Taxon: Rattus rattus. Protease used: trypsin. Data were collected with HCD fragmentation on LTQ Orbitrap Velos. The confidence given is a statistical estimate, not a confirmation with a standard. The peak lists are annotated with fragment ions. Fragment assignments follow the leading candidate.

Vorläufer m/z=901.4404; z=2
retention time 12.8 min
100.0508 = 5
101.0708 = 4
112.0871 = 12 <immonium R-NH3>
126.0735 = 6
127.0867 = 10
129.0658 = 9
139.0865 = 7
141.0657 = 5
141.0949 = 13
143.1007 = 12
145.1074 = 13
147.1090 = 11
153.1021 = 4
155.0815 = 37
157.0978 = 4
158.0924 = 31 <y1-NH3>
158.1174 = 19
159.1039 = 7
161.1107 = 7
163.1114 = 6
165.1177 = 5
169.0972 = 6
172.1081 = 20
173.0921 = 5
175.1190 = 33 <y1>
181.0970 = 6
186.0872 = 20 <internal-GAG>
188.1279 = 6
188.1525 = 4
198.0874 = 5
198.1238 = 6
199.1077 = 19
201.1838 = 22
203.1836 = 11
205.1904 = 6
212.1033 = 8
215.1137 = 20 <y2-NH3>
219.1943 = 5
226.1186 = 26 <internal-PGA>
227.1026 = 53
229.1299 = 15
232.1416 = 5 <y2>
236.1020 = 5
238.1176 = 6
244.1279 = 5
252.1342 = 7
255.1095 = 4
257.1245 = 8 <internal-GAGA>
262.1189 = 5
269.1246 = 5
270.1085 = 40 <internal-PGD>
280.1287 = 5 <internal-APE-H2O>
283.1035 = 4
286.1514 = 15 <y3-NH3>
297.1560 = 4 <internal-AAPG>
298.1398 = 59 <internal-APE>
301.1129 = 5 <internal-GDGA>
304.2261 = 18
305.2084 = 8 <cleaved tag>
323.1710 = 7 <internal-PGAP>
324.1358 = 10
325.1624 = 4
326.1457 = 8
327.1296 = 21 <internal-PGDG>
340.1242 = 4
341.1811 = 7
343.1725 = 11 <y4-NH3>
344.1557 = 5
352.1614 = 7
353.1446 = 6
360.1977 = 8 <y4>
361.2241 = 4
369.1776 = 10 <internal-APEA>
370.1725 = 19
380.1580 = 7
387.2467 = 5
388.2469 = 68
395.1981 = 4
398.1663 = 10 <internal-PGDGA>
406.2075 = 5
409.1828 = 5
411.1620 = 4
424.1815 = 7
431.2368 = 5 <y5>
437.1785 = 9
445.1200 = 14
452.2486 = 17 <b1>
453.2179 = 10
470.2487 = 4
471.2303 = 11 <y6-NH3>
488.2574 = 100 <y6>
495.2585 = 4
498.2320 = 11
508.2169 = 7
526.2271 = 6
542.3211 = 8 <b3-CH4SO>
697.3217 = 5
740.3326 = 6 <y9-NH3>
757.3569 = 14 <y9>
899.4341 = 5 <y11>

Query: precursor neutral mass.
1800.866 Da, obtained as 2 × (m/z − 1.00728).

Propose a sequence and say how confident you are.
(itraq8)-M(ox)PGAPEAAPGDGAGAGR (99%)

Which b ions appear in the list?
b1.

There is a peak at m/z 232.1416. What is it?
Identity of m/z 232.1416: y2 - the last 2 residues (GR), charge 1+.